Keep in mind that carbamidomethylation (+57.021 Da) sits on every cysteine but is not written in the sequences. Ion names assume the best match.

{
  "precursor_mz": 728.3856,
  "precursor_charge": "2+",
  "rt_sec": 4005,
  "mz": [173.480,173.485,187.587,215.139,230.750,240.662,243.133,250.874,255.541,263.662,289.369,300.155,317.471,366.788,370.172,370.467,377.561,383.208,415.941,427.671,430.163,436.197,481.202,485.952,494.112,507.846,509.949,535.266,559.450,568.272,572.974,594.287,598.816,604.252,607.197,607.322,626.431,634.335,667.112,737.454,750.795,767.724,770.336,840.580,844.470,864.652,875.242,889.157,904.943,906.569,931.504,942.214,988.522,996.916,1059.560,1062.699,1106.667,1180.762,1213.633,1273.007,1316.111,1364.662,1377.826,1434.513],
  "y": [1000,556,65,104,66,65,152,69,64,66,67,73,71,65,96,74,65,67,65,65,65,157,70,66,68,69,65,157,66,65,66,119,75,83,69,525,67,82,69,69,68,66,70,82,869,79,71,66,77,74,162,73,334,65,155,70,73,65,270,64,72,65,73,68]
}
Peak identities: 436.20 y3 +CTR; 535.27 y4 +V; 634.34 y5 +V; 844.47 y7 +PI; 931.50 y8 +S; 988.52 y9 +G; 1059.56 y10 +A; 1213.63 y12 +GP; 607.32 y12++; 243.13 b2 +IE; 300.16 b3 +G; 594.29 b7-H2O; 215.14 a2
Call: IEGPAGSPIVVCTR (prob. 99%)
Chemical formula: C62H106N18O20S
Precursor mass error: +1.0 ppm
From protein: Ketopantoate reductase N-terminal domain-containing protein (CHLRE_10g435850v5, A0A2K3DA63)
Location: 40-53
Taxon: Chlamydomonas reinhardtii
Neutral mass: 1454.757 Da

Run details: This one is from Chlamydomonas reinhardtii. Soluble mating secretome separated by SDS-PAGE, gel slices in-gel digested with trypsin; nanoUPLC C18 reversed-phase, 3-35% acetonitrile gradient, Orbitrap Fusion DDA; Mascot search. Recorded for this sample: material: soluble secretome of mating gametes; extract: SDS-PAGE gel slice, tryptic digest. Digestion of the proteins employed trypsin. The instrument was Orbitrap Fusion, and the fragmentation method was HCD.